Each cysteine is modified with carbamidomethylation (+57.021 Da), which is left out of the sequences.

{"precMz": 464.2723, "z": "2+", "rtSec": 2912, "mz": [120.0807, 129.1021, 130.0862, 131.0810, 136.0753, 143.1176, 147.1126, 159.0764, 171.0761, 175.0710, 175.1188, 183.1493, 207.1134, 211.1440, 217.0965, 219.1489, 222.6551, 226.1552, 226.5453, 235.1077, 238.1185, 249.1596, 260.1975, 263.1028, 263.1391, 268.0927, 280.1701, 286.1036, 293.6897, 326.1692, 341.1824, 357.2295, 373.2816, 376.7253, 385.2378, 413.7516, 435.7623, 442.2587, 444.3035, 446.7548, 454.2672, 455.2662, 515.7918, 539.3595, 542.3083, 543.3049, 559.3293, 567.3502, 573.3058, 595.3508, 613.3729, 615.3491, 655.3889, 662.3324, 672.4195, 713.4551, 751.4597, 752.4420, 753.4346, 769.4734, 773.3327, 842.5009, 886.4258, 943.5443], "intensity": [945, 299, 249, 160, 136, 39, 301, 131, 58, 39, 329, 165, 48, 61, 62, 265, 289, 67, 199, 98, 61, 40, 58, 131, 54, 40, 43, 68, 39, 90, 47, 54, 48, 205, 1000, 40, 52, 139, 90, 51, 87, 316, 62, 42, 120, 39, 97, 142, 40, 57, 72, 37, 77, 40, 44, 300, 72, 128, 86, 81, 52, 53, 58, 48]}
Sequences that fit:
1. GTPIDLRR (99%)
Matched intensity: 38%
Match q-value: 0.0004
Protein's organism: Fervidobacterium changbaicum
Observed mass: 926.530 Da
Cleavage: one end was not made by the enzyme
Peak identities:
a(2)	131.0810
b(2)	159.0764
y(1)	175.1188
b(3)-18	238.1185
y(4)^2	280.1701
internal-PID	326.1692
y(6)-17^2	376.7253
y(6)^2	385.2378
y(7)^2	435.7623
y(3)	444.3035
prec-18^2	455.2662
y(4)-17	542.3083
y(4)	559.3293
y(5)-17	655.3889
y(5)	672.4195
y(6)-18	751.4597
y(6)-17	752.4420
b(7)	753.4346
y(6)	769.4734

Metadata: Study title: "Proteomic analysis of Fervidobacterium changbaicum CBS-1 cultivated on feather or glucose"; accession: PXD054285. In terms of species, the sample is from Fervidobacterium changbaicum. Experimental condition: strain: CBS-1; genome: CP026721. The enzyme used for digestion was trypsin. The peptides were measured on Orbitrap Exploris 480.